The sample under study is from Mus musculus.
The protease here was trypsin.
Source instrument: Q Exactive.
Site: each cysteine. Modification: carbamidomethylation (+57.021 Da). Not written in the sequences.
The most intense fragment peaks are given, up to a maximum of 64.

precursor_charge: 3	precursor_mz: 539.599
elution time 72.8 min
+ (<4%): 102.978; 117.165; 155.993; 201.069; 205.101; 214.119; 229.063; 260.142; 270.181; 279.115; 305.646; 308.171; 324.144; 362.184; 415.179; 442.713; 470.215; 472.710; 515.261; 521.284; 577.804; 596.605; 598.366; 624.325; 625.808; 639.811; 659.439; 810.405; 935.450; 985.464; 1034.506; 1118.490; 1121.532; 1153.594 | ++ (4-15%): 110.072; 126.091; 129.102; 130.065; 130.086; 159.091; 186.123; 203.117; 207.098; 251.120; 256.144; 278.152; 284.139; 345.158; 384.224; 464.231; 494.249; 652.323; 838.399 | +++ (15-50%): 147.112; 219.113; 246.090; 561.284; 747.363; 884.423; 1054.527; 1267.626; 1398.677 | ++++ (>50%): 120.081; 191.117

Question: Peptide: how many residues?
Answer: Residues: 12.

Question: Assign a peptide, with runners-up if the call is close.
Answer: AFMNVK[+42.0106]HWPWMK - 99%

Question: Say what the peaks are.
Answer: 110.072 is Imm-H, 120.081 is Imm-F, 126.091 is Imm-K(ac)-17, 129.102 is y1-18, 130.086 is y1-17, 147.112 is y1, 159.091 is Imm-W, 186.123 is internal NV-28, 191.117 is a2, 214.119 is internal NV, 219.113 is b2, 246.090 is internal MN, 251.120 is internal FM-28, 256.144 is internal WP-28, 260.142 is y2-18, 270.181 is internal VK[+42.0106], 278.152 is y2, 279.115 is internal FM, 284.139 is internal WP, 308.171 is internal K[+42.0106]H, 324.144 is internal HW, 345.158 is internal MNV, 384.224 is internal NVK[+42.0106], 415.179 is internal PWM, 442.713 is y6^2, 464.231 is y3, 470.215 is internal WPW, 494.249 is internal K[+42.0106]HW, 515.261 is internal MNVK[+42.0106], 521.284 is internal NVK[+42.0106]H, 561.284 is y4, 625.808 is y9-17^2, 747.363 is y5, 884.423 is y6, 1054.527 is y7, 1153.594 is y8, 1267.626 is y9, 1398.677 is y10